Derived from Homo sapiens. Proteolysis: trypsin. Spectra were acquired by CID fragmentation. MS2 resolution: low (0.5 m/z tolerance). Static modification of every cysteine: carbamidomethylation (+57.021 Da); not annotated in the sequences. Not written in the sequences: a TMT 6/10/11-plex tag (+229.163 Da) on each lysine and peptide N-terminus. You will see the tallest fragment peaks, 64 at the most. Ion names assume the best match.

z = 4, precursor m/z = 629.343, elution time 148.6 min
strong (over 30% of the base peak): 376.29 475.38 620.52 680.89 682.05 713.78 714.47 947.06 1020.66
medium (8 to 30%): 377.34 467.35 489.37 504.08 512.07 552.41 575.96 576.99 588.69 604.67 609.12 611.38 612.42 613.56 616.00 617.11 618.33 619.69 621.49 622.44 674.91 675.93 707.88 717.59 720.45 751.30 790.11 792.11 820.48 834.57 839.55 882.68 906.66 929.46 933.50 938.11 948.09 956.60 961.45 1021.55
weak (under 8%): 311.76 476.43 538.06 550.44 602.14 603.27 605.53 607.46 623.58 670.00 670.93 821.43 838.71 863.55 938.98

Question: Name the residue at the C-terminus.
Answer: Lysine (K)

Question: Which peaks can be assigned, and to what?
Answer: {"y3 2+": 311.76, "y1": 376.29, "y1 M+1": 377.34, "y2": 475.38, "y2 M+1": 476.43, "y8 2+": 576.99, "y3": 622.44, "y3 M+1": 623.58, "b10 2+": 682.05, "b11 2+": 717.59, "y4": 751.30, "b5": 820.48, "b14 2+": 882.68, "y14 2+": 929.46, "b6": 933.50, "b15-H2O 2+": 938.11, "b15 2+": 947.06, "b7 or b16 2+": 1020.66}

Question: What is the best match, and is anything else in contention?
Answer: AIQDYLSTQLAQDSEFVK
ID confidence: confident

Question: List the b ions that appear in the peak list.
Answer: b5, b6, b10, b11, b14 and b15.

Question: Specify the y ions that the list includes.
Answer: y1, y2, y3, y4, y8 and y14.

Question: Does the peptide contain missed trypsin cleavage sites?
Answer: The peptide contains none.